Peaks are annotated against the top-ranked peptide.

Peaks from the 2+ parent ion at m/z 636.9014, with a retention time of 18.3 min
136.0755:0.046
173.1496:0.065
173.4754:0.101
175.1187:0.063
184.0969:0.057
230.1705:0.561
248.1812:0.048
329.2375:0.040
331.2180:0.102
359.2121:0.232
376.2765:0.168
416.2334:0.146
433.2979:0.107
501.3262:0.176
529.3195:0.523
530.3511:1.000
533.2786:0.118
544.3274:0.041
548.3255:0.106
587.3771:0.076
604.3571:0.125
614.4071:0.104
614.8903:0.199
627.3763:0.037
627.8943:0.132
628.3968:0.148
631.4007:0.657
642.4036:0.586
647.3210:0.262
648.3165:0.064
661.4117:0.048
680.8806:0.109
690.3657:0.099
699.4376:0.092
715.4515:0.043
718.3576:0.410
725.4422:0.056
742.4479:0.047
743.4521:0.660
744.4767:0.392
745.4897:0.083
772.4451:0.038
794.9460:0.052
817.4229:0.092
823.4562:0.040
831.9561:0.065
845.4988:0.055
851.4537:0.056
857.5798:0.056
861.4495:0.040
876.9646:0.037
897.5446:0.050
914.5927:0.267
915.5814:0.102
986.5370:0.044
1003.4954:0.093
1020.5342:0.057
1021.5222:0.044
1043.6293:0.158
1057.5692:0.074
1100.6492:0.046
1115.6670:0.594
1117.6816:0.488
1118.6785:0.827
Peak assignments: 230.17 -> intact tag, 331.22 -> a1, 359.21 -> b1, 376.28 -> y1, 416.23 -> b2, 433.30 -> y2, 501.33 -> a3, 529.32 -> b3, 530.35 -> y3, 614.41 -> a4, 627.89 -> prec-H2O(2+), 628.40 -> prec-H2O(2+) isotope, 631.40 -> y4, 642.40 -> b4, 715.45 -> a5, 725.44 -> b5-H2O, 743.45 -> b5, 744.48 -> y5, 914.59 -> y7
Best hit: [+229.1629]-EGLITPGK[+229.1629]
Confidence: near certain
Theoretical neutral mass: 1271.7855 Da | Error: +2.2 ppm | Intensity explained: 53% | Bond coverage: 7 of 7

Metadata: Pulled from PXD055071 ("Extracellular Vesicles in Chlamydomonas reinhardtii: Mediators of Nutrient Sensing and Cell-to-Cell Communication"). Origin (species): Chlamydomonas reinhardtii. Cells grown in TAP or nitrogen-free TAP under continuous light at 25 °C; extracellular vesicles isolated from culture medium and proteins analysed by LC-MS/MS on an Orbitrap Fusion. Sample details: material: extracellular vesicles from culture medium. For digestion, trypsin was used. These are HCD spectra acquired on Orbitrap Fusion.